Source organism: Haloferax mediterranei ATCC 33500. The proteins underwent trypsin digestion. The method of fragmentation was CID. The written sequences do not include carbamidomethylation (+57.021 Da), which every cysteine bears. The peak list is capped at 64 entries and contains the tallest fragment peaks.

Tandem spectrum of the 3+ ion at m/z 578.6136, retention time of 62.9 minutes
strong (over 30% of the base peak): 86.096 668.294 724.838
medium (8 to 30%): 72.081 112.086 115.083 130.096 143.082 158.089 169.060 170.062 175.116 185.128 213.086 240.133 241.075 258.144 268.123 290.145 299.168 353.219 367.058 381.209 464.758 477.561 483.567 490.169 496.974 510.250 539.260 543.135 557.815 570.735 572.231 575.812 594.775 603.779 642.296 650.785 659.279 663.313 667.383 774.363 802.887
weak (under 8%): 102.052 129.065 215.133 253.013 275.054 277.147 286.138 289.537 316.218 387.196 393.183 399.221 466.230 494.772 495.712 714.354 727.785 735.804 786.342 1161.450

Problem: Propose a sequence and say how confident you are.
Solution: EGVIEEEEREMLDR
Probability correct: 90%

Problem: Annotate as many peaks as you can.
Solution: 72.081 imm V, 86.096 imm L/I, 112.086 imm R-17, 169.060 b2-18, 175.116 y1, 258.144 a3, 286.138 b3, 290.145 y2, 381.209 b4-18, 399.221 b4, 510.250 b5-18, 539.260 y8(2+), 594.775 y9-18(2+), 603.779 y9(2+), 659.279 y10-18(2+), 663.313 y5, 668.294 y10(2+), 724.838 y11(2+), 774.363 y12(2+), 786.342 b7, 802.887 y13(2+)

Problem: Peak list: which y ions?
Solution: y1, y2, y5, y8, y9, y10, y11, y12 and y13.

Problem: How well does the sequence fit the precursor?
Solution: The mass error is +14.5 ppm, as the calculated m/z is 578.6052.